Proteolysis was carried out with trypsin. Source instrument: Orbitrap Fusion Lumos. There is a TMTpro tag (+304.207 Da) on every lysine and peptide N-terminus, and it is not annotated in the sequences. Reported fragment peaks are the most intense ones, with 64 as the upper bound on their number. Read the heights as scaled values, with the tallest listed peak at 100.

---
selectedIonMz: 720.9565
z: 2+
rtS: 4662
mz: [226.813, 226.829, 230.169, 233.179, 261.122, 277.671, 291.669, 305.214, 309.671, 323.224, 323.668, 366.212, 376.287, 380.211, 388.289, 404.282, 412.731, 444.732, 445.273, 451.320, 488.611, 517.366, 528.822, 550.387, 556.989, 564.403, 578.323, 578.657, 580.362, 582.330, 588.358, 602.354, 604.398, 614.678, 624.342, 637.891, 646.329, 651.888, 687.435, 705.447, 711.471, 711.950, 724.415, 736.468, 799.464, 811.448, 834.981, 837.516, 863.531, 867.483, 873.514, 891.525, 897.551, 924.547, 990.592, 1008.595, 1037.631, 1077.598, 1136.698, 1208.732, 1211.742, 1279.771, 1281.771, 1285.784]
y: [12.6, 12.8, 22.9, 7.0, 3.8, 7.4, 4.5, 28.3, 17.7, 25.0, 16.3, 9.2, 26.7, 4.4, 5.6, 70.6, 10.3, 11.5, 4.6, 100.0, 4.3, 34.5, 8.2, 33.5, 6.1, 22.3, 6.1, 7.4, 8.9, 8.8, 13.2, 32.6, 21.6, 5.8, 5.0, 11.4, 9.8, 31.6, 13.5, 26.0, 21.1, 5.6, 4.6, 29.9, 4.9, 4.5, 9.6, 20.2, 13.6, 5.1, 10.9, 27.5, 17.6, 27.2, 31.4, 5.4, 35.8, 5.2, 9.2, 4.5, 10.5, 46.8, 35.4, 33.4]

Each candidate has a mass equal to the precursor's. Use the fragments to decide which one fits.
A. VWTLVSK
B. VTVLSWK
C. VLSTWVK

(C)

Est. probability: 0.99
Peak annotations: y1 = 451.320; b1 = 404.282; y6 = 1037.631; b2 = 517.366; y2 = 550.387; b6 = 990.592; y3 = 736.468; tag ion = 305.214; b5 = 891.525; y5 = 924.547; a1 = 376.287; b4 = 705.447; b3 = 604.398; y4 = 837.516; a5 = 863.531; b4-18 = 687.435; b5-18 = 873.514; p-18^2 = 711.950